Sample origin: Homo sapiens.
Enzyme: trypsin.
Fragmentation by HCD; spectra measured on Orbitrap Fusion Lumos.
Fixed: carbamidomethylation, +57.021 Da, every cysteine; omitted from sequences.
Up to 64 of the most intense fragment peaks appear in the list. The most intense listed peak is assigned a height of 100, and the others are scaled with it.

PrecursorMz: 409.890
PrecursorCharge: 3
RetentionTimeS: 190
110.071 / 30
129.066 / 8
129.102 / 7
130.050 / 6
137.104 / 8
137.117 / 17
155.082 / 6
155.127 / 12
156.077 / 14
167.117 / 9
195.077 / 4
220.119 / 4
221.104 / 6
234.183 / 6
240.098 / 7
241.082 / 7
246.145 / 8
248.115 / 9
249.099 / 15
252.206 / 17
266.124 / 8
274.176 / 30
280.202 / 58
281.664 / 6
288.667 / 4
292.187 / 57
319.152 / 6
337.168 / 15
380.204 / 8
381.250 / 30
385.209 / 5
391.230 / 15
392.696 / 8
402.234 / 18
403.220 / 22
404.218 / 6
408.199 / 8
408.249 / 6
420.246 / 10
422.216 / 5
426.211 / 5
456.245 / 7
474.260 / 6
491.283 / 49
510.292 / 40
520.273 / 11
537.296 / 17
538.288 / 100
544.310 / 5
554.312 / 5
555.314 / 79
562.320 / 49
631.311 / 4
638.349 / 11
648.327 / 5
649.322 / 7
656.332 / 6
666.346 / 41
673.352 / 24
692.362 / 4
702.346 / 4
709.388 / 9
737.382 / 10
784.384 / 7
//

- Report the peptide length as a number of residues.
  10 residues long.

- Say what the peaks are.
  imm(H): 110.071
y1-H2O: 137.117
y1: 155.127
y4++: 246.145
a2: 252.206
QH internal: 266.124
y2-H2O: 274.176
b2: 280.202
y5++: 281.664
y2: 292.187
a3: 381.250
b3-H2O: 391.230
y3-H2O: 402.234
y3-NH3: 403.220
parent-NH3+++: 404.218
AAQH internal: 408.199
y3: 420.246
y4-NH3: 474.260
y4: 491.283
a4: 510.292
b4-H2O: 520.273
b4: 538.288
y5: 562.320
a5: 638.349
b5-NH3: 649.322
b5: 666.346
y6-NH3: 673.352
a6: 709.388
b6: 737.382

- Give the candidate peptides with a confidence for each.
  R(+10)LEEQAAQHK(+8)
P(correct): 0.99

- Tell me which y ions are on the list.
  y1, y2, y3, y4 and y5.